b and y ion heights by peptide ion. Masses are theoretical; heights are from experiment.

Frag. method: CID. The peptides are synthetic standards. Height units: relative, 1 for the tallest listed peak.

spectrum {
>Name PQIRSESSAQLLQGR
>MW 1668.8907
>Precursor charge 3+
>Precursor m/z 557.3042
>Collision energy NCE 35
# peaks
175.119 : 0.01 y1
226.119 : 0.07 b2
232.140 : 0.10 y2
237.145 : 0.01 y4++
293.687 : 0.03 y5++
339.203 : 0.03 b3
356.193 : 0.06 b6++
357.716 : 0.04 y6++
360.199 : 0.35 y3
393.235 : 0.03 y7++
399.709 : 0.06 b7++
443.225 : 0.07 b8++
473.283 : 0.78 y4
478.743 : 0.18 b9++
480.267 : 0.02 y9++
495.304 : 0.04 b4
542.773 : 1.00 b10++
582.336 : 0.02 b5
586.367 : 0.57 y5
588.304 : 0.02 y11++
599.315 : 0.40 b11++
655.857 : 0.21 b12++
666.355 : 0.04 y12++
711.378 : 0.06 b6
714.426 : 0.33 y6
719.886 : 0.16 b13++
722.897 : 0.27 y13++
748.397 : 0.03 b14++
785.463 : 0.04 y7
786.926 : 0.07 y14++
798.410 : 0.05 b7
872.495 : 0.02 y8
885.442 : 0.07 b8
956.480 : 0.15 b9
959.527 : 0.01 y9
1084.538 : 0.08 b10
1197.622 : 0.02 b11
}

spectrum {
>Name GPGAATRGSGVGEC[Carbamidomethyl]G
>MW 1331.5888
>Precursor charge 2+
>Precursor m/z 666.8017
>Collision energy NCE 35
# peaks
212.103 : 0.01 b3
236.070 : 0.31 y2
283.140 : 0.06 b4
354.177 : 0.05 b5
365.113 : 0.02 y3
422.134 : 0.21 y4
455.225 : 0.02 b6
456.238 : 0.01 b11++
521.202 : 0.09 y5
549.270 : 0.10 b13++
578.224 : 0.17 y6
589.765 : 0.02 y13++
611.326 : 0.26 b7
629.286 : 0.50 b14++
638.291 : 0.06 y14++
722.277 : 0.14 y8
755.379 : 0.27 b9
812.401 : 0.13 b10
878.378 : 0.10 y9
911.469 : 1.00 b11
968.491 : 0.13 b12
979.426 : 0.23 y10
1050.463 : 0.22 y11
1097.533 : 0.49 b13
1121.500 : 0.03 y12
1178.522 : 0.05 y13
}

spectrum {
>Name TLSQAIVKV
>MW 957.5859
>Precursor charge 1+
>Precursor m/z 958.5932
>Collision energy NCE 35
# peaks
345.250 : 0.02 y3
430.230 : 0.08 b4
458.334 : 0.18 y4
501.267 : 0.56 b5
529.371 : 0.31 y5
614.351 : 0.95 b6
657.429 : 0.11 y6
713.419 : 1.00 b7
744.461 : 0.39 y7
841.514 : 0.62 b8
857.545 : 0.08 y8
}

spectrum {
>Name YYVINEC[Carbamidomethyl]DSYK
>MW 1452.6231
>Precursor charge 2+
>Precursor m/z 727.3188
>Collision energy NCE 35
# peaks
310.176 : 0.02 y2
327.134 : 0.55 b2
397.208 : 0.06 y3
426.202 : 0.44 b3
512.235 : 0.08 y4
539.286 : 0.15 b4
564.255 : 0.12 y9++
645.787 : 0.06 y10++
653.329 : 0.07 b5
672.266 : 0.25 y5
782.372 : 0.06 b6
801.308 : 0.25 y6
915.351 : 1.00 y7
942.403 : 0.02 b7
1028.435 : 0.92 y8
1057.430 : 0.06 b8
1127.504 : 0.87 y9
1144.462 : 0.03 b9
1290.567 : 0.04 y10
1307.525 : 0.04 b10
}

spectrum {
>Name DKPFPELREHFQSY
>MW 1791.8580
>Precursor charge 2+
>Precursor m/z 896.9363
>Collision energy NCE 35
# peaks
397.172 : 0.02 y3
488.250 : 0.02 b4
544.240 : 0.02 y4
625.320 : 0.02 b10++
653.315 : 0.33 y10++
681.299 : 0.05 y5
698.854 : 0.04 b11++
714.346 : 0.03 b6
726.849 : 0.07 y11++
762.883 : 0.16 b12++
775.375 : 0.94 y12++
806.399 : 0.08 b13++
810.342 : 0.03 y6
827.430 : 0.02 b7
839.423 : 1.00 y13++
966.443 : 0.07 y7
983.531 : 0.02 b8
1079.527 : 0.11 y8
1112.573 : 0.04 b9
1208.569 : 0.03 y9
1249.632 : 0.07 b10
1305.622 : 0.43 y10
1396.701 : 0.05 b11
1452.691 : 0.05 y11
1549.743 : 0.10 y12
}